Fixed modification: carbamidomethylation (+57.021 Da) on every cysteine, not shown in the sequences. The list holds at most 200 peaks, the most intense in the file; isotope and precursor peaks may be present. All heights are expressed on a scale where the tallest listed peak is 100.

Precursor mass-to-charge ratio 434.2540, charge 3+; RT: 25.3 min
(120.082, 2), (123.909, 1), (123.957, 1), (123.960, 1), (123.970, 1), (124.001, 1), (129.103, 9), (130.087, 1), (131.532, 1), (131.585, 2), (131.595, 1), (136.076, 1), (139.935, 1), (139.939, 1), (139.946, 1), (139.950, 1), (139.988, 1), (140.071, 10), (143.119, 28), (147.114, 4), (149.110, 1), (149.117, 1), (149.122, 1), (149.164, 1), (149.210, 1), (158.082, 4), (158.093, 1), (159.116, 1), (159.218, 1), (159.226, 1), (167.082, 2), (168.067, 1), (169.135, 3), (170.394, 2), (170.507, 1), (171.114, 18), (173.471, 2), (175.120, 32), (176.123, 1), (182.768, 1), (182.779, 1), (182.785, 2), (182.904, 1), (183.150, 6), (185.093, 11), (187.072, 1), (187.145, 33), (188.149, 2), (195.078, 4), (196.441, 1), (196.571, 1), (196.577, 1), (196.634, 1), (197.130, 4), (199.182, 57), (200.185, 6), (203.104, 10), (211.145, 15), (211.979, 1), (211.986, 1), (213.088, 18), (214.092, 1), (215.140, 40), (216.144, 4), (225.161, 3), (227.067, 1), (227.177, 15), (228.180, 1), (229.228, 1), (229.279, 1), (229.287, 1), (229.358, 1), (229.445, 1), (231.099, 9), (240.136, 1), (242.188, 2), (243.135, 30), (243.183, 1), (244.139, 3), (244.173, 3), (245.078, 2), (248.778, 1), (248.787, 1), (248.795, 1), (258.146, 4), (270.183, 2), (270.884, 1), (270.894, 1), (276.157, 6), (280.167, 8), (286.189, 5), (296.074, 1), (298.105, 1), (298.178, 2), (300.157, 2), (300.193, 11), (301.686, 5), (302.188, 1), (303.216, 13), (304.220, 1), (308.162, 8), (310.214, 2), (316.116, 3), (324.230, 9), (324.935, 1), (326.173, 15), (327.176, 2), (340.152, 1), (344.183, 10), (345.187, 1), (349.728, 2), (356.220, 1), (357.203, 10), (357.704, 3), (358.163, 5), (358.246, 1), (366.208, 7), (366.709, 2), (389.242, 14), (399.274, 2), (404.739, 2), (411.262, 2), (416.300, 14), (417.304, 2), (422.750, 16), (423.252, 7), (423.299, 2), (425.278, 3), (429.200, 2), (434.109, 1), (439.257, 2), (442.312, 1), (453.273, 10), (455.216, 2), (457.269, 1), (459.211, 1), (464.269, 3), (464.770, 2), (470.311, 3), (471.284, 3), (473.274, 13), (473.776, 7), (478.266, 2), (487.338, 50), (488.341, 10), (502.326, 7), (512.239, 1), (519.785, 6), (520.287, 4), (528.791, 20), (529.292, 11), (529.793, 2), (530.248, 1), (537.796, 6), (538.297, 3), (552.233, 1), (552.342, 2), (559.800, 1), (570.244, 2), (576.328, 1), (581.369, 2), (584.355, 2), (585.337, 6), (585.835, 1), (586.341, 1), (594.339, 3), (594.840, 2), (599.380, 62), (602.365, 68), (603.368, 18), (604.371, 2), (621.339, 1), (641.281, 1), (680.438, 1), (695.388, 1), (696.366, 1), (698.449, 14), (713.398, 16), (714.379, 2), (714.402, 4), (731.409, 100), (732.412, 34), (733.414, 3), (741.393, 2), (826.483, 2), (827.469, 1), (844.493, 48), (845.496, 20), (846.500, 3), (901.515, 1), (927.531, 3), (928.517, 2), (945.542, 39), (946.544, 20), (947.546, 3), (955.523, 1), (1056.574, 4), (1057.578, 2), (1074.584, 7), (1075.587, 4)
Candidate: ILETLEDALKR - 0.99
Error: +0.3 ppm | Share of listed intensity explained: 71% | Backbone bonds with an ion: 10 of 10 | From protein: 3-oxoacyl-(Acyl-carrier-protein) synthase, KASII (KsCSTR_20960, A0A6G7GPN6) | Protein positions: 239-249 | Order taken from the database: none
Fragment ions: 158.093 is y1-NH3 | 175.120 is y1 | 176.123 is y1 isotope | 187.072 is DA internal | 187.145 is TL-CO internal | 188.149 is TL-CO internal isotope | 197.130 is TL-H2O internal | 199.182 is a2 | 200.185 is a2 isotope | 203.104 is ET-CO internal | 213.088 is ET-H2O internal | 214.092 is ET-H2O internal isotope | 215.140 is TL internal | 216.144 is TL internal isotope | 227.067 is ED-H2O internal | 227.177 is b2 | 228.180 is b2 isotope | 231.099 is ET internal | 242.188 is LK internal | 243.135 is LE internal | 244.139 is LE internal isotope | 244.173 is y4 2+ | 245.078 is ED internal | 286.189 is y2-NH3 | 298.105 is EDA-H2O internal | 300.157 is DAL internal | 301.686 is y5 2+ | 302.188 is y5 2+ isotope | 303.216 is y2 | 304.220 is y2 isotope | 316.116 is EDA internal | 326.173 is LET-H2O internal | 327.176 is LET-H2O internal isotope | 340.152 is LED-H2O internal | 344.183 is LET internal | 345.187 is LET internal isotope | 356.220 is b3 | 357.203 is y6-H2O 2+ | 357.704 is y6-H2O 2+ isotope | 358.163 is LED internal | 366.208 is y6 2+ | 366.709 is y6 2+ isotope | 399.274 is y3-NH3 | 416.300 is y3 | 417.304 is y3 isotope | 422.750 is y7 2+ | 423.252 is y7 2+ isotope | 429.200 is LEDA internal | 439.257 is b4-H2O | 457.269 is b4 | 459.211 is TLED internal | 464.269 is y8-H2O 2+ | 464.770 is y8-H2O 2+ isotope | 470.311 is y4-NH3 | 473.274 is y8 2+ | 473.776 is y8 2+ isotope | 487.338 is y4 | 488.341 is y4 isotope | 528.791 is y9-H2O 2+ | 529.292 is y9-H2O 2+ isotope | 529.793 is y9-H2O 2+ 2nd isotope | 537.796 is y9 2+ | 538.297 is y9 2+ isotope | 552.342 is b5-H2O | 584.355 is y5-H2O | 585.337 is y5-NH3 | 586.341 is y5-NH3 isotope | 594.339 is y10 2+ | 594.840 is y10 2+ isotope | 602.365 is y5 | 603.368 is y5 isotope | 604.371 is y5 2nd isotope | 713.398 is y6-H2O | 714.379 is y6-NH3 | 714.402 is y6-H2O isotope | 731.409 is y6 | 732.412 is y6 isotope | 733.414 is y6 2nd isotope | 826.483 is y7-H2O | 827.469 is y7-NH3 | 844.493 is y7 | 845.496 is y7 isotope | 846.500 is y7 2nd isotope | 927.531 is y8-H2O | 928.517 is y8-NH3 | 945.542 is y8 | 946.544 is y8 isotope | 947.546 is y8 2nd isotope | 1056.574 is y9-H2O | 1057.578 is y9-H2O isotope | 1074.584 is y9 | 1075.587 is y9 isotope

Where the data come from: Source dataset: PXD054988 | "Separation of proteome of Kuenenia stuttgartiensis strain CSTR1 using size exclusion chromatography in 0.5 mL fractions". Derived from Candidatus Kuenenia stuttgartensis. Sample details: run type: fraction series; strain: CSTR1; material: cell extract; extract: size exclusion fraction F17 (0.5 mL); fraction: F17. The enzyme used for digestion was trypsin. The instrument was Orbitrap Fusion, and the fragmentation method was HCD.